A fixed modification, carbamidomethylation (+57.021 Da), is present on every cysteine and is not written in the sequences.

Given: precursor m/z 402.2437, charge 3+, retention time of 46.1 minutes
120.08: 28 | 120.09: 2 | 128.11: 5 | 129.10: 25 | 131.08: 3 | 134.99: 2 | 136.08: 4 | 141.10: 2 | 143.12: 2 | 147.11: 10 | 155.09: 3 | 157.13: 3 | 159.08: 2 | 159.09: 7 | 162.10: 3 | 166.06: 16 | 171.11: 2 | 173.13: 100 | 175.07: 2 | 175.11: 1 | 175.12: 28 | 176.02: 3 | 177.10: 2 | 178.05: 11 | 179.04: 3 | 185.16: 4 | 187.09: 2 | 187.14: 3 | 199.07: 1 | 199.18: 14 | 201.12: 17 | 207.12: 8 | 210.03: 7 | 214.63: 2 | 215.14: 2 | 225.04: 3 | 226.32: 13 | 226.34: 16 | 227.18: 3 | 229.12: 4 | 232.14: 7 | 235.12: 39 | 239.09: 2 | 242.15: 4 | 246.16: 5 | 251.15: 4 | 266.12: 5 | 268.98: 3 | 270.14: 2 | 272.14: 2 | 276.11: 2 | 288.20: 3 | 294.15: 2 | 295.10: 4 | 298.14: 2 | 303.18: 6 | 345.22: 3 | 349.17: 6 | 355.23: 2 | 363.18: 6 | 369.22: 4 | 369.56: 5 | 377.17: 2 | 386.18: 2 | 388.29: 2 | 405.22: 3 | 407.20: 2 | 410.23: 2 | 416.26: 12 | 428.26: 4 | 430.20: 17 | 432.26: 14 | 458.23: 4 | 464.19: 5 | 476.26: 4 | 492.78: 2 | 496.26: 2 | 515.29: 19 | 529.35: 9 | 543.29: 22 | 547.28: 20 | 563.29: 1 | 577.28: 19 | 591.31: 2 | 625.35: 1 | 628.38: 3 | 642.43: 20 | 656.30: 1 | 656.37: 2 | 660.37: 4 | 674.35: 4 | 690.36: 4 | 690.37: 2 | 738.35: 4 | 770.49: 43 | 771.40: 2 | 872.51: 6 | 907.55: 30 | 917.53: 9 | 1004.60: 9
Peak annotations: 175.12 is y1, 303.18 is y2, 416.26 is y3, 529.35 is y4, 642.43 is y5, 770.49 is y6, 907.55 is y7, 1004.60 is y8, 201.12 is b2, 563.29 is b5, 173.13 is a2, 355.23 is int QLL, 363.18 is int PHQ, 476.26 is int LPHQ
Rank 1: SLPHQLLLQR
Estimated confidence: 99%
Next best: -
Modified residues: none | Formula: C54H93N17O14 | Calculated mass: 1203.7088 Da | Mass error: +0.4 ppm | Matched intensity: 36% | Bonds covered: 8 of 9 | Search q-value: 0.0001

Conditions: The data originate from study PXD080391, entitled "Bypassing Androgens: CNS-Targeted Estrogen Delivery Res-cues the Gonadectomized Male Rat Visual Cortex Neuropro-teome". Sample: Rattus norvegicus. The sample was digested using trypsin. Instrument = Orbitrap Exploris 480.